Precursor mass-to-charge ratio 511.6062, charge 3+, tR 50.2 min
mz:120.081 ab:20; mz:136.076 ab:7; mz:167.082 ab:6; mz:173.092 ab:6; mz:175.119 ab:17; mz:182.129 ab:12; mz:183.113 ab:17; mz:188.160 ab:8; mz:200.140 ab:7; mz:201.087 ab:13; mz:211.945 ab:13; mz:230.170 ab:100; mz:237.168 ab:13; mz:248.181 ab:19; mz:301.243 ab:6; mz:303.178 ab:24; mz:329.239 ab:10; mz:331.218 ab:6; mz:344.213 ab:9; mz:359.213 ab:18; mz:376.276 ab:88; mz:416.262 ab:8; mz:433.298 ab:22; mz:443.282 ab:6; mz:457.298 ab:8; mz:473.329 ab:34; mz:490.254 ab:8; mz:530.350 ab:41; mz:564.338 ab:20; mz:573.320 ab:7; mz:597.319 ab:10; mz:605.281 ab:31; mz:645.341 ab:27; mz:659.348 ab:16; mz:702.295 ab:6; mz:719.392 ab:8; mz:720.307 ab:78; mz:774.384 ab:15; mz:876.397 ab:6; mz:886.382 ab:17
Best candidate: (tmt)-EMDDPSVGPK(tmt) [99%]
Modifications: a TMT 6/10/11-plex tag on the N-terminus and a TMT 6/10/11-plex tag on K10 | Matched intensity: 56% | Bond coverage: 7 of 9 | Organism: Mus musculus | Order not shown by the fragments: P5-V7
Annotation:
ion	m/z
cleaved tag	230.170
y2++	237.168
a1	331.218
b1	359.213
y1	376.276
y2	473.329
b2	490.254
y3	530.350
b3	605.281
b4-H2O	702.295
b4	720.307
b6-H2O	886.382

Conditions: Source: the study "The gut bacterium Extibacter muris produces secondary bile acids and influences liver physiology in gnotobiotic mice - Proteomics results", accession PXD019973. Sample from Mus musculus. Sample details: material: liver. Protein cleavage by trypsin. Note that the instrument was Q Exactive HF.